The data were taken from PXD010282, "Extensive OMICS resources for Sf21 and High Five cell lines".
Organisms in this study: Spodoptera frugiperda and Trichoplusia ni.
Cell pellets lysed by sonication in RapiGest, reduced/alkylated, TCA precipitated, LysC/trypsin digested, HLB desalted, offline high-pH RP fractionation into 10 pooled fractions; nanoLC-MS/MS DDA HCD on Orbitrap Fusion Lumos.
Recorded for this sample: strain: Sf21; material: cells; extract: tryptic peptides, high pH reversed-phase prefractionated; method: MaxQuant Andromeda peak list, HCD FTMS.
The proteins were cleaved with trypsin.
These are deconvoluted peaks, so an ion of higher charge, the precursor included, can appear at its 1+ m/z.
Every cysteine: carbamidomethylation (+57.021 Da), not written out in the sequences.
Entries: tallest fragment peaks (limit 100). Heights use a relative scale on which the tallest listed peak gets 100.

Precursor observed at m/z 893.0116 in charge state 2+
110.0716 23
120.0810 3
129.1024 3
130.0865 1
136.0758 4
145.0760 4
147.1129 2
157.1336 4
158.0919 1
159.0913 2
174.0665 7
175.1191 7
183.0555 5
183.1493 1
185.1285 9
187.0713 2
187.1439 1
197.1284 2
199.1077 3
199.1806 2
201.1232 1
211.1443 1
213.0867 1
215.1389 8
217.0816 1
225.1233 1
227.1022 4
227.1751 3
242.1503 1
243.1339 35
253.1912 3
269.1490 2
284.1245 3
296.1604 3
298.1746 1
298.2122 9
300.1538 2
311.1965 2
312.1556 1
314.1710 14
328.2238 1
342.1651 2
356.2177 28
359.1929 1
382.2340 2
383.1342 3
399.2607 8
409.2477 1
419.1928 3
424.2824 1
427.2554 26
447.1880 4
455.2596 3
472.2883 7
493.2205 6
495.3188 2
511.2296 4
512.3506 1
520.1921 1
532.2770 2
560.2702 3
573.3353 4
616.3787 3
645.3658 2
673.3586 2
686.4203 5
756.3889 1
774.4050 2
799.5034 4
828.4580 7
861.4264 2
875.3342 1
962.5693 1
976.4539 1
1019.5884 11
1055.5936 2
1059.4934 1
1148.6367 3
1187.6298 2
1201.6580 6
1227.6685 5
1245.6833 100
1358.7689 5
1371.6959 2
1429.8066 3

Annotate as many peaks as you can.
imm Y: 136.08
int(IA-CO): 157.13
y1-NH3: 158.09
y1: 175.12
int(IP-CO): 183.15
int(IA): 185.13
int(EG): 187.07
int(TP): 199.11
int(IL-CO): 199.18
int(TV): 201.12
int(IP): 211.14
a2: 215.14
b2-H2O: 225.12
int(PE): 227.10
int(IL): 227.18
b2: 243.13
int(PEG): 284.12
int(EIA-H2O): 296.16
int(PTV): 298.17
int(IAI): 298.21
int(TPT): 300.15
int(EIA): 314.17
a3: 328.22
b3: 356.22
a4: 399.26
b4-H2O: 409.25
b4: 427.26
int(PEGY): 447.19
y4-NH3: 455.26
y4: 472.29
int(PEGYI): 560.27
y5: 573.34
int(PEGYIL): 673.36
y6: 686.42
y7: 799.50
y8: 962.57
y9: 1019.59
y10: 1148.64
y11-H2O: 1227.67
y11: 1245.68
y12: 1358.77
y13: 1429.81

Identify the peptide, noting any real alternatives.
LEIAIPEGYILTPTVR [very strong]

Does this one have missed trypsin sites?
Zero.

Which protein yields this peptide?
Midasin (LOC118265815, A0A9R0DP61, Spodoptera frugiperda), residues 1017 to 1032; number of other genes with the same peptide: 1.

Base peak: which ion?
m/z 1245.6833 = y11; the last 11 residues (PEGYILTPTVR), charge 1+.

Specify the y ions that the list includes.
y1, y4, y5, y6, y7, y8, y9, y10, y11, y12 and y13.